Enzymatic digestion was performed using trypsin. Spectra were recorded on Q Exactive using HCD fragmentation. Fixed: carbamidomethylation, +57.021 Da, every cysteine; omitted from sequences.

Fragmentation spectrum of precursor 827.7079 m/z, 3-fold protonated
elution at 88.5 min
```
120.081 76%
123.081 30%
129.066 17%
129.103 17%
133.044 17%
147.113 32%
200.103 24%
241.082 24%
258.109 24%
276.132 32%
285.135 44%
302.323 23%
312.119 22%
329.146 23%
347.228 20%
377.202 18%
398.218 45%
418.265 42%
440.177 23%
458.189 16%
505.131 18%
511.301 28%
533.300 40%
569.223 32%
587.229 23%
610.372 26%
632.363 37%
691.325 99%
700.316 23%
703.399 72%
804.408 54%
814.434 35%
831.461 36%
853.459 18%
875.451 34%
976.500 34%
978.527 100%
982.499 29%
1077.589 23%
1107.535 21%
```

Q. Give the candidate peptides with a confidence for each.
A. EEAQEIDCNDEAVFQAVDASLK [secure]

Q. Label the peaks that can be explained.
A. imm(F) (120.08), y1-H2O (129.10), imm(C(cam)) (133.04), y1 (147.11), AQ internal (200.10), b2-H2O (241.08), QE internal (258.11), FQ internal (276.13), b3-H2O (312.12), EAQ internal (329.15), y3 (347.23), y4 (418.27), b4-H2O (440.18), b4 (458.19), y5 (533.30), b5-H2O (569.22), b5 (587.23), y6 (632.36), b6 (700.32), y7 (703.40), y8-NH3 (814.43), y8 (831.46), y9 (978.53), y10 (1077.59)

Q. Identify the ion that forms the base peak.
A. The peak at m/z 978.527 is assigned to y9, which represents the last 9 residues (FQAVDASLK), charge 1+.

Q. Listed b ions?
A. b4, b5 and b6.

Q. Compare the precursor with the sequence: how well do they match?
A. Referenced to the computed m/z of 827.7077, the error is +0.2 ppm.

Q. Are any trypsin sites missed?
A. No.